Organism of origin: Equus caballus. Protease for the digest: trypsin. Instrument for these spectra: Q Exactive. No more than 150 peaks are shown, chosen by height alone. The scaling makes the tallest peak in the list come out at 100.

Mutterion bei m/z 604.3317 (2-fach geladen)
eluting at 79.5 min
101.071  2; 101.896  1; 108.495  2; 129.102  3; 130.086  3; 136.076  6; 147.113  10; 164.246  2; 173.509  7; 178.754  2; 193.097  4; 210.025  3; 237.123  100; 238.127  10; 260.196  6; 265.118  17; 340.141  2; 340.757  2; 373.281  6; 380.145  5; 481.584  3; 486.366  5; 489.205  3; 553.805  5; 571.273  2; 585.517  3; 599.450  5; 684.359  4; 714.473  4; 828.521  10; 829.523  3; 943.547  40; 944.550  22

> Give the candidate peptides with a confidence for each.
TYDNDILLIK
Certainty: confident
Alternative assignments: n/a

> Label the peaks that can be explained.
129.102: y1-H2O | 130.086: y1-NH3 | 136.076: Y immonium | 147.113: y1 | 237.123: a2 | 238.127: a2 isotope | 260.196: y2 | 265.118: b2 | 373.281: y3 | 380.145: b3 | 486.366: y4 | 553.805: y9 2+ | 599.450: y5 | 714.473: y6 | 828.521: y7 | 829.523: y7 isotope | 943.547: y8 | 944.550: y8 isotope

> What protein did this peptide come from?
trypsin (LOC100050047, A0A3Q2IA10), residues 103 to 112; the same sequence is also encoded elsewhere (other genes: 1).